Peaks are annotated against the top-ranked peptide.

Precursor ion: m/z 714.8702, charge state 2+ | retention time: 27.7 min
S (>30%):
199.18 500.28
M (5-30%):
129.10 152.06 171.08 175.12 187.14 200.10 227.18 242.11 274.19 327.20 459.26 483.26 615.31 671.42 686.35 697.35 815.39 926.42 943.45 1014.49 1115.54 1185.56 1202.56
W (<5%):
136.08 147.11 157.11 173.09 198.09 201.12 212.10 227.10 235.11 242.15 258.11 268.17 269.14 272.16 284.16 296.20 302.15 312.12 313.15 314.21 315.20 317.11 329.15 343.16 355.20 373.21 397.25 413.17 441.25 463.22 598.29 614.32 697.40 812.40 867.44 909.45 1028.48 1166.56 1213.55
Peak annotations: 157.11 y1-H2O+; 173.09 internal TA; 175.12 y1+; 199.18 a2+; 200.10 internal AQ; 201.12 internal LS; 227.10 internal PE; 227.18 b2+; 258.11 internal QE; 274.19 y2+; 296.20 b3-H2O+; 314.21 b3+; 329.15 internal AQE; 373.21 internal LSTA; 397.25 b4-H2O+; 413.17 internal EADP; 463.22 y8-H2O++; 483.26 y4-NH3+; 500.28 y4+; 615.31 y5+; 686.35 y6+; 815.39 y7+; 926.42 y8-NH3+; 943.45 y8+; 1014.49 y9+; 1115.54 y10+; 1202.56 y11+
Candidate: LLSTAQEADPEVR (very strong)
Mods: none | Chemical formula: C60H101N17O23 | Precursor mass error: +0.2 ppm | Intensity explained: 68% | Backbone bonds with an ion: 10 of 12 | From protein: Importin-4 (IPO4, Q8TEX9) | Position in protein: 904-916 | Order taken from the database: P10-E11

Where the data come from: The material is from Homo sapiens. The spectra were recorded with HCD fragmentation.